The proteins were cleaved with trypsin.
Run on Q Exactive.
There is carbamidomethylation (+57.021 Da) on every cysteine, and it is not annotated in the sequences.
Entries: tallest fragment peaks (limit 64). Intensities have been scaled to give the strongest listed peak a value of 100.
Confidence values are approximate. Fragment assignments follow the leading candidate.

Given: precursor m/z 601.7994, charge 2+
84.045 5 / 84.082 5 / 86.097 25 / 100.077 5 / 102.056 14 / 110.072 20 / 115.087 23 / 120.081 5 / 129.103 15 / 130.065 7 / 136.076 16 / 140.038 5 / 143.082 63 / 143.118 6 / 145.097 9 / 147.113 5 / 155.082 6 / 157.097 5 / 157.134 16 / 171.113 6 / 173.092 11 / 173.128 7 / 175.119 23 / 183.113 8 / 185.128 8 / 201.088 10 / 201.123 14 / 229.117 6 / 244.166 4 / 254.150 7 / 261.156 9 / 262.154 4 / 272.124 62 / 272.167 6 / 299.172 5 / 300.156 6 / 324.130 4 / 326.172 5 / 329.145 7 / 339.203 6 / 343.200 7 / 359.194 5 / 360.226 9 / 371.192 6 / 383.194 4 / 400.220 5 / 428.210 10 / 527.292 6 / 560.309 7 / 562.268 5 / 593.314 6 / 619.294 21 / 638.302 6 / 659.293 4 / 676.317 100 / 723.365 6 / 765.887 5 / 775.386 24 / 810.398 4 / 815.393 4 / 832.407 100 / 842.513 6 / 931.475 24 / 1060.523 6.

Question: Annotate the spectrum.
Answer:
175.119 y1
262.154 y2
562.268 y5
619.294 y6
676.317 y7
775.386 y8
832.407 y9
931.475 y10
1060.523 y11
143.082 b2
272.124 b3
371.192 b4
428.210 b5
659.293 y7-NH3
115.087 a2
343.200 a4
400.220 a5
129.103 int(VG-CO)
157.097 int(VG)
173.092 int(AE-CO)
201.088 int(AE)
201.123 int(EV-CO)
229.117 int(EV)
300.156 int(AEV)
84.045 immonium E-H2O
102.056 immonium E

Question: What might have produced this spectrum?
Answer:
* AAEVGVGGGGWSR: secure, 99%